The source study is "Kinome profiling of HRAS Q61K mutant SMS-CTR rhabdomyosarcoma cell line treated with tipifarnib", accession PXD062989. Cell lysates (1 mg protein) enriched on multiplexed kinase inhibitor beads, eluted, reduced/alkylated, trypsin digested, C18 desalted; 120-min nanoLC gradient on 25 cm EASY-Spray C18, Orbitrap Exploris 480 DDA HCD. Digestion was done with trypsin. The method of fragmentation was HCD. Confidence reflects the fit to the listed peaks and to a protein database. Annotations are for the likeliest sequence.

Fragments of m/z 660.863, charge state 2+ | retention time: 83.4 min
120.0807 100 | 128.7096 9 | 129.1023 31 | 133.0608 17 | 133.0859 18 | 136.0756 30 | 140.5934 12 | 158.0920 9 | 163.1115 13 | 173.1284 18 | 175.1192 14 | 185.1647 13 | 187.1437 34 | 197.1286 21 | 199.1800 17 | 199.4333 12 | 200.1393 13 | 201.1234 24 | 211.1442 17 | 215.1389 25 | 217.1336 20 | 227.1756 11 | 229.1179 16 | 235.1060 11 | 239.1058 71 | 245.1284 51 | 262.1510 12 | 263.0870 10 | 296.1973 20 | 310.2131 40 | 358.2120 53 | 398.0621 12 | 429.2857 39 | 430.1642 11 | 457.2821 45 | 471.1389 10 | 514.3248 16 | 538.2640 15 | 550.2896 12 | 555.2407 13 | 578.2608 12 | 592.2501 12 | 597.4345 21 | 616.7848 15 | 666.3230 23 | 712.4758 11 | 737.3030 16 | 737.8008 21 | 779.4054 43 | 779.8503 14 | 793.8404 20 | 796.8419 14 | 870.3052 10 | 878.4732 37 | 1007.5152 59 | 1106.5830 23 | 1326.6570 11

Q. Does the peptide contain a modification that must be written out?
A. No, there is none to report.

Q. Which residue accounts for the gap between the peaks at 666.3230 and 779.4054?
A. Taking the difference yields 113.0824, in agreement with leucine or isoleucine (L/I), residue mass 113.0841.

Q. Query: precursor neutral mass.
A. It is 1319.711 Da, since (m/z − 1.00728) × 2 gives that value.

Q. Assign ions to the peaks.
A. {"y1": 175.1192, "y2": 262.1510, "y4": 538.2640, "y5": 666.3230, "y6": 779.4054, "y7": 878.4732, "y8": 1007.5152, "y9": 1106.5830, "b2": 215.1389, "y1-NH3": 158.0920, "b2-H2O": 197.1286, "b3-H2O": 296.1973, "a2": 187.1437, "immonium F": 120.0807}

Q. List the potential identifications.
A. LTVEVLQEFSR
Assignment confidence: very high, 99%

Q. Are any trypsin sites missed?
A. No missed sites.

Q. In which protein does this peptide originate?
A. Exportin-4 (XPO4, Q9C0E2), residues 201 to 211.

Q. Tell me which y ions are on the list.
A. y1, y2, y4, y5, y6, y7, y8 and y9.

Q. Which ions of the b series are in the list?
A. b2.